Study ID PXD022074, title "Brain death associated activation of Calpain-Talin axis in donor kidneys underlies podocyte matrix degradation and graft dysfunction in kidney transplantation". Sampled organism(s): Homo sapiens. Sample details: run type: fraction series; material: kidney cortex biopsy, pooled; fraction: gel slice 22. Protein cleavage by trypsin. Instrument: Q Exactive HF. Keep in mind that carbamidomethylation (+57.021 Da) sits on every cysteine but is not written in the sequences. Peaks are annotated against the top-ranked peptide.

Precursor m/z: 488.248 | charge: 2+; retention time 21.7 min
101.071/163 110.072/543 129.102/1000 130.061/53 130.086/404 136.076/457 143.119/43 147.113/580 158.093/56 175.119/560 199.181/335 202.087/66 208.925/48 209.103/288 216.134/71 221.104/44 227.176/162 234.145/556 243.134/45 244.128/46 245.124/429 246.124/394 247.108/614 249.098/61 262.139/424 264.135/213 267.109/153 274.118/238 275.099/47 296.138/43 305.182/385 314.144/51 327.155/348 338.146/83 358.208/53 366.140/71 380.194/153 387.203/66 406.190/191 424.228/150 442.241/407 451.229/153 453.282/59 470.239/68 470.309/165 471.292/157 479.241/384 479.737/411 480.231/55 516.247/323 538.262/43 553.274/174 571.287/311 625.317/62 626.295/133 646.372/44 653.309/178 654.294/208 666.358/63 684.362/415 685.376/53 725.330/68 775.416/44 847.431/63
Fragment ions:
y1 147.113
y2 234.145
y3 305.182
y4 442.241
y5 571.287
y6 684.362
y7 847.431
y1-H2O 129.102
y1-NH3 130.086
y2-H2O 216.134
y4-H2O 424.228
y5-H2O 553.274
y6-H2O 666.358
b2-H2O 274.118
b2-NH3 275.099
b3-H2O 387.203
b4-H2O 516.247
b5-H2O 653.309
b5-NH3 654.294
b5-H2O++ 327.155
b6-NH3 725.330
b7-H2O++ 406.190
a1 101.071
a2 264.135
prec-H2O++ 479.241
prec-NH3++ 479.737
internal HA 209.103
internal LE 243.134
internal EH-H2O 249.098
internal EH 267.109
internal HAS 296.138
internal EHA 338.146
internal LEH 380.194
internal LEHA 451.229
imm. H 110.072
imm. Y 136.076
Peptide candidates:
- QYLEHASK - confident, 99%
Formula: C43H66N12O14
Monoisotopic mass: 974.4821 Da
Matched intensity: 68%
Bonds covered: 7 of 7
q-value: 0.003
Protein's organism: Homo sapiens